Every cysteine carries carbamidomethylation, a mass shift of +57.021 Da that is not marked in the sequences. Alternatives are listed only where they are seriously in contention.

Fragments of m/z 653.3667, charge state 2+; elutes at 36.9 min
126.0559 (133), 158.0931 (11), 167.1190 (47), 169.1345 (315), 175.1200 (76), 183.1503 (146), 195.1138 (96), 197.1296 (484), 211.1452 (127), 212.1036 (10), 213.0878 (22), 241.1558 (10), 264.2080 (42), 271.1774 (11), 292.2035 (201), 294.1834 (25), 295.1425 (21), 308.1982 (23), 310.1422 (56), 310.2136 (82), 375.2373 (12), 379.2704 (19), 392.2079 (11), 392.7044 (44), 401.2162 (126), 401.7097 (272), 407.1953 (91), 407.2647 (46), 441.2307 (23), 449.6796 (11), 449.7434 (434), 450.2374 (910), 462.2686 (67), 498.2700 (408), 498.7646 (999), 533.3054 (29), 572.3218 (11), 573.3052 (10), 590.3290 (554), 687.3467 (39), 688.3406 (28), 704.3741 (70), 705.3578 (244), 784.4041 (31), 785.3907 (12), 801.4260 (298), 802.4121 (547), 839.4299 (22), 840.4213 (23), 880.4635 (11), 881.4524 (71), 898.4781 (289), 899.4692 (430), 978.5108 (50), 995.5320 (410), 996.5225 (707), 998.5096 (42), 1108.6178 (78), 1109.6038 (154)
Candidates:
1) VPLPPPN(+0.98)GASSLR - near certain, 98%
Formula: C58H96N16O18
Explained intensity: 74%
Protein: Amine oxidase [copper-containing] 2 (AOC2, O75106)
Species: Homo sapiens
Neutral mass: 1304.719 Da
Assignments: 498.7646 is y10^2; 450.2374 is y9^2; 996.5225 is y10; 590.3290 is y6; 802.4121 is y8; 197.1296 is b2; 899.4692 is y9; 169.1345 is a2; 401.7097 is y8^2; 705.3578 is y7; 292.2035 is b3-H2O; 1109.6038 is y11; 183.1503 is internal-PL-CO; 211.1452 is internal-PL; 195.1138 is internal-PP; 407.1953 is internal-PPPN(+0.98); 310.2136 is b3; 175.1200 is y1; 881.4524 is y9-H2O; 462.2686 is y4; 310.1422 is internal-PPN(+0.98); 978.5108 is y10-H2O; 167.1190 is internal-PP-CO; 407.2647 is b4; 392.7044 is y8-H2O^2; 687.3467 is y7-H2O; 784.4041 is y8-H2O; 533.3054 is y5; 688.3406 is y7-NH3; 441.2307 is y9-H2O^2; 308.1982 is internal-PLP; 213.0878 is internal-PN(+0.98); 379.2704 is a4; 375.2373 is y3; 785.3907 is y8-NH3; 158.0931 is y1-NH3; 271.1774 is y2-NH3; 572.3218 is y6-H2O; 573.3052 is y6-NH3

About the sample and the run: Organism of origin: Homo sapiens. Digestion was done with trypsin. Peptides were fragmented with HCD.